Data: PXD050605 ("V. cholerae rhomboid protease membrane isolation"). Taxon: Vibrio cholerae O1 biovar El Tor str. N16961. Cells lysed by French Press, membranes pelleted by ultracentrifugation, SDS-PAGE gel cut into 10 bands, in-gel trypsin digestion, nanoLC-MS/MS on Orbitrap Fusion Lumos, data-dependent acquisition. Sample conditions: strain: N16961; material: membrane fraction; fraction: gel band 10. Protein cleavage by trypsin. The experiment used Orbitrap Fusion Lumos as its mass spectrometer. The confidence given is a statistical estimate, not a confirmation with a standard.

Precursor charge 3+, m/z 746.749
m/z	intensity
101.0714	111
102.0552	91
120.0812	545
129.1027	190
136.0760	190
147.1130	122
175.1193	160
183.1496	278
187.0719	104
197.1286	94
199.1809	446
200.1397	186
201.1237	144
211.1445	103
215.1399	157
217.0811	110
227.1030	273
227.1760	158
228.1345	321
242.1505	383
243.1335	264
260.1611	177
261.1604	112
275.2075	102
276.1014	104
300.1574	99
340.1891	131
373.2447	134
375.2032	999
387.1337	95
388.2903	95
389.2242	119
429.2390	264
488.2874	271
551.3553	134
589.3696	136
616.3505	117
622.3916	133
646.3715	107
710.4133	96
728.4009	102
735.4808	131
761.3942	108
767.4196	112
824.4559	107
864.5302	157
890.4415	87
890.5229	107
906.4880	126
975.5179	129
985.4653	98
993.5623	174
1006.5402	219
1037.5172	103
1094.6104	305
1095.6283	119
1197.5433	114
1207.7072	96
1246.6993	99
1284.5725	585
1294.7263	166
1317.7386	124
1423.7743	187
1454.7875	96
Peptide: IISELEVHANEISTILSTIR (90%)
Chemical formula: C98H168N26O33
Calculated mass: 2237.2267 Da
Bonds covered: 7 of 19
Source protein: Methyl-accepting chemotaxis protein (VC_A1069, Q9KKN3)
Position in protein: 458-477
Organism: Vibrio cholerae
Fragment annotation:
175.1193	y1 +R
589.3696	y5
890.5229	y8 +STI
1246.6993	y11 +NEI
1317.7386	y12 +A
1454.7875	y13 +H
1006.5402	y18 2+
227.1760	b2 +II
199.1809	a2
102.0552	imm. E